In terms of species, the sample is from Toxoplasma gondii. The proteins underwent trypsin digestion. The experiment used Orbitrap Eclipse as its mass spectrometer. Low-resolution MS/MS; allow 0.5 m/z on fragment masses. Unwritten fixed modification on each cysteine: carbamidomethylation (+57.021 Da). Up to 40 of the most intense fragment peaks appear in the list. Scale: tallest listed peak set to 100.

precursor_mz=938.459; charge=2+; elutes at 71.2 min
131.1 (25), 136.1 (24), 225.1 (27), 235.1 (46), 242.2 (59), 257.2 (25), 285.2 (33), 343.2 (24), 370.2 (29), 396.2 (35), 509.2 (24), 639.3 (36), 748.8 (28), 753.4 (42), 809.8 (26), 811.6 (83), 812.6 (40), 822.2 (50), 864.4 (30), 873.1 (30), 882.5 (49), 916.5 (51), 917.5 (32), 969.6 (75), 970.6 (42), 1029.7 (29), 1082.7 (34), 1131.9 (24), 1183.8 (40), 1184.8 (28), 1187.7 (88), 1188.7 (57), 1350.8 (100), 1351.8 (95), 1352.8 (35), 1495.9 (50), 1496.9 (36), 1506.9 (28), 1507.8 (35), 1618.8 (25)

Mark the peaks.
y5	639.3
y6	753.4
y7	916.5
y8	1029.7
y10	1187.7
y11	1350.8
y13	1506.9
b2	242.2
b3	370.2
b2-NH3	225.1
b5-NH3	509.2
immonium Y	136.1
y7 isotope	917.5
y10 isotope	1188.7
y11 isotope	1351.8

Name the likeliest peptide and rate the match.
1) LQQGVYGTLYNFESEK (99%)

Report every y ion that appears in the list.
y5, y6, y7, y8, y10, y11 and y13.

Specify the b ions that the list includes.
b2 and b3.